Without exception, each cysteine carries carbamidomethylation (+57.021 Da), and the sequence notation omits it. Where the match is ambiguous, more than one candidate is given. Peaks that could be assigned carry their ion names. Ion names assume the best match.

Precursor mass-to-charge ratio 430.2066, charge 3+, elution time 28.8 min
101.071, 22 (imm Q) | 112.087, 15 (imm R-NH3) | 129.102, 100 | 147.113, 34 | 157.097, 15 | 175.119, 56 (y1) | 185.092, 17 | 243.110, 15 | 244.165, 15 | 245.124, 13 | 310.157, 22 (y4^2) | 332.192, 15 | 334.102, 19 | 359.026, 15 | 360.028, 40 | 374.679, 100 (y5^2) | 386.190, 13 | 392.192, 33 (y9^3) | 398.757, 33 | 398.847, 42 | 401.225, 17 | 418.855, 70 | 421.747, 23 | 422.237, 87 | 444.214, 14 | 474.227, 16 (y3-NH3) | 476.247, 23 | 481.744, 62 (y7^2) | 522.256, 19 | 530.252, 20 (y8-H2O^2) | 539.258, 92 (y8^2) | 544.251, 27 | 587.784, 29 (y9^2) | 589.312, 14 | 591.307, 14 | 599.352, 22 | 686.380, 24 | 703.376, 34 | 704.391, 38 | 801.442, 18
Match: NPDTIEQCRR
Confidence: very high, 99%
Chemical formula: C50H85N19O19S; Precursor error: -0.8 ppm; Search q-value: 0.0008; From protein: Endoplasmic reticulum-Golgi intermediate compartment protein 3 (Ergic3, Q9CQE7); Residues: 175-184; Organism: Mus musculus; Residues the ladder does not order: T4-I5, Q7-R9
Looks chimeric with: RLESISR/2 at m/z 430.75, with 591.31 -> y5, 599.35 -> b5, 686.38 -> b6, 704.39 -> y6

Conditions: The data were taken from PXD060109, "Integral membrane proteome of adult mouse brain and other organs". The sample was sourced from Mus musculus. The peptides result from digestion with trypsin.